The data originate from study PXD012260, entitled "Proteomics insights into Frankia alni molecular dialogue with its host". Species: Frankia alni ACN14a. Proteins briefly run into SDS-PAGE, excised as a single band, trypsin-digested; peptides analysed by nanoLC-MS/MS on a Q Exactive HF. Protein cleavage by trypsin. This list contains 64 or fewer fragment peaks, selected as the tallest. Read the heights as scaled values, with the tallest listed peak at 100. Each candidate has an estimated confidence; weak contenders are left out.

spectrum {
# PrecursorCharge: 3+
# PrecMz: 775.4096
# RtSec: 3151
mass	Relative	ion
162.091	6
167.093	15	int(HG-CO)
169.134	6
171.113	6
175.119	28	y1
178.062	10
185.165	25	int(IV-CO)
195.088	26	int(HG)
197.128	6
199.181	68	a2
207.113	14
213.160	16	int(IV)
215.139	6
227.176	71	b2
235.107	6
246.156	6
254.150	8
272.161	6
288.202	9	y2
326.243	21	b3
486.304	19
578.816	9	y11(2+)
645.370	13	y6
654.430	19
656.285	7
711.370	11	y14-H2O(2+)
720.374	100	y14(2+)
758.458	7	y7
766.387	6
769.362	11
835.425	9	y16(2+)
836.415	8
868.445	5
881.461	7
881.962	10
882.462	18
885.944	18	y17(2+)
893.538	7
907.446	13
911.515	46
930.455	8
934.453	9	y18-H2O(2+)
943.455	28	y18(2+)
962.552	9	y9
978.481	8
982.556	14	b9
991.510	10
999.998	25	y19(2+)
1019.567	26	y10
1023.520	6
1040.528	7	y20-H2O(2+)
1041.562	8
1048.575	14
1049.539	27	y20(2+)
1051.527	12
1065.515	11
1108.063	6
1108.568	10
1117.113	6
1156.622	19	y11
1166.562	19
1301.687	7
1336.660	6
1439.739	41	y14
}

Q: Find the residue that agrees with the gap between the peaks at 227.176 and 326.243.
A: The gap equals 99.067 and corresponds to valine (V), which has a residue mass of 99.068.

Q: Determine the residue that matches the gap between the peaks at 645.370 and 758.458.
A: The residue mass of leucine or isoleucine (L/I) is 113.084, which matches the gap of 113.088.

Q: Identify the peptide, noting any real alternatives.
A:
1) IIVLDTTEPGEHGGFLGTAQLR (confidence 0.99)
Further peaks fit a co-eluting peptide: GITITSAATTC[+57.0215]IWR, 2+, precursor 775.90. Ions: b2 171.113, b3 272.161, y6 836.415, y7 907.446, y8 978.481, y9 1065.515, y10 1166.562